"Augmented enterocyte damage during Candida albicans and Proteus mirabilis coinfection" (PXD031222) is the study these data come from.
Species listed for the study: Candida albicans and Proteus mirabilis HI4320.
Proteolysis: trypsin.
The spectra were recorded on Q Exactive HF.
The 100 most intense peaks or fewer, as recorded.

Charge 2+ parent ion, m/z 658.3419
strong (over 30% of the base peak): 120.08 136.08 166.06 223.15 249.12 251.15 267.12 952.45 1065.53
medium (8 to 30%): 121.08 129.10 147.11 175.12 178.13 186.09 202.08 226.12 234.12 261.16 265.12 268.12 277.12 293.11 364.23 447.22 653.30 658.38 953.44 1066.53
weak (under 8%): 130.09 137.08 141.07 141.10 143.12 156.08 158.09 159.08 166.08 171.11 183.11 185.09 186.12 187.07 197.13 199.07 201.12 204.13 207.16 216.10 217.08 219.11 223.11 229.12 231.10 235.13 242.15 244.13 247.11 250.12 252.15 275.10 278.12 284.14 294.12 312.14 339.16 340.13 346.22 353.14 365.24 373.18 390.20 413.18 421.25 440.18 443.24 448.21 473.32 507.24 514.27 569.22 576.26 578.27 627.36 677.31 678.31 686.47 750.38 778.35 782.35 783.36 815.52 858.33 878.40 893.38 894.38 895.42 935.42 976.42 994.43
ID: IHIGLENYSGGR
Confidence: 0.99
Modifications: none | Calculated monoisotopic mass: 1314.6680 Da | Error: +0.9 ppm | Backbone bonds with an ion: 6 of 11 | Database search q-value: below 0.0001 | Source protein: tRNA uridine 5-carboxymethylaminomethyl modification enzyme MnmG (mnmG, B4F0D8) | Position in protein: 163-174 | Protein's organism: Proteus mirabilis | Residues whose order the peaks leave open: I1-H2, N7-G11
Ion assignments:
imm(Y)	136.08
imm(Y) iso1	137.08
y_1-17	158.09
y_1	175.12
int(SGG)	202.08
a_2	223.15
b_2	251.15
b_2 iso1	252.15
b_3-18	346.22
b_3	364.23
b_3 iso1	365.24
y_8^2	448.21
y_6	653.30
y_7	782.35
y_8-17	878.40
y_8	895.42
y_9-17	935.42
y_9	952.45
y_9 iso1	953.44
y_10	1065.53
y_10 iso1	1066.53